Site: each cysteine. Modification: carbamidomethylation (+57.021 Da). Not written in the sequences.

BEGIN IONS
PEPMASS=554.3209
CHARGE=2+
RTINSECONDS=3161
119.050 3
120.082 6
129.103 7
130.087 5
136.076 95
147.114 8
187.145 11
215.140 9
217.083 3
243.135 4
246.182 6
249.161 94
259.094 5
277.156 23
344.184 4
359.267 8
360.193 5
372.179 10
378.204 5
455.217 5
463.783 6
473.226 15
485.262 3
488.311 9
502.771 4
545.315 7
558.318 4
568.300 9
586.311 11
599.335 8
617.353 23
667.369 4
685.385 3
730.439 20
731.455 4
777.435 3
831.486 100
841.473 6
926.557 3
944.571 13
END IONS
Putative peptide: YLTIEELVK
ID confidence: 99%
Formula: C52H86N10O16
Matched intensity: 87%
Protein: Plasma alpha-L-fucosidase (FUCA2, Q9BTY2)
Order not shown by the fragments: none
Ions assigned:
y1-H2O: 129.103
y1-NH3: 130.087
imm Y: 136.076
y1: 147.114
int. LT-CO: 187.145
int. LT: 215.140
int. IE: 243.135
y2: 246.182
a2: 249.161
int. EE: 259.094
b2: 277.156
int. TIE: 344.184
y3: 359.267
b3-H2O: 360.193
int. IEE: 372.179
b3: 378.204
y8-H2O^2: 463.783
int. TIEE: 473.226
int. IEEL: 485.262
y4: 488.311
p-H2O^2: 545.315
y5: 617.353
y6: 730.439
y7: 831.486
y8-H2O: 926.557
y8: 944.571

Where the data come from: The sample was obtained from Homo sapiens. Acquired with HCD fragmentation.